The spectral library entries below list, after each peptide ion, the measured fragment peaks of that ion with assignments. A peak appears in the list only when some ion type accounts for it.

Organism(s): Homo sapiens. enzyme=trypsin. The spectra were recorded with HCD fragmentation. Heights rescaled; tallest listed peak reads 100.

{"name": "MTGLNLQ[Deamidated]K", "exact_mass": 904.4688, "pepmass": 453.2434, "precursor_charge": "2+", "peaks": [[129.103, 36, "y1-H2O"], [130.087, 17, "y1-NH3"], [147.114, 25, "y1"], [205.102, 46, "a2"], [215.087, 4, "b2-H2O"], [233.097, 19, "b2"], [258.147, 26, "y2-H2O"], [272.108, 5, "b3-H2O"], [276.158, 14, "y2"], [285.159, 24, "int(GLN)"], [357.178, 8, "int(NLQ[Deamidated])"], [386.205, 4, "int(TGLN)"], [389.242, 17, "y3"], [398.243, 13, "int(GLNL)"], [486.260, 9, "y4-NH3"], [503.285, 24, "y4"], [616.371, 13, "y5"], [673.391, 100, "y6"], [756.428, 5, "y7-H2O"], [774.442, 68, "y7"]]}
Chance of being right: 99%

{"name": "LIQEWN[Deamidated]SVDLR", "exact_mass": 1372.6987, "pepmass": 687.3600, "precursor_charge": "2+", "peaks": [[101.071, 22, "imm. Q"], [102.056, 5, "imm. E"], [158.092, 3, "y1-NH3"], [159.091, 29, "imm. W"], [175.119, 17, "y1"], [199.180, 72, "a2"], [227.175, 25, "b2"], [230.113, 9, "int(QE-CO)"], [240.097, 11, "int(QE-H2O)"], [242.149, 9, "int(IQ)"], [258.108, 26, "int(QE)"], [271.176, 3, "y2-NH3"], [288.203, 100, "y2"], [355.234, 17, "b3"], [371.192, 6, "int(IQE)"], [403.230, 10, "y3"], [426.178, 3, "int(QEW-H2O)"], [437.208, 5, "y7-NH3^2"], [444.186, 4, "int(QEW)"], [445.722, 5, "y7^2"], [484.278, 8, "b4"], [502.300, 7, "y4"], [565.267, 27, "y9-H2O^2"], [574.271, 3, "y9^2"], [589.330, 41, "y5"], [704.357, 62, "y6"], [872.418, 2, "b7"], [890.436, 50, "y7"], [1001.467, 4, "y8-H2O"], [1019.479, 27, "y8"], [1129.522, 4, "y9-H2O"], [1130.505, 10, "y9-NH3"], [1147.541, 17, "y9"]]}
Chance of being right: 99%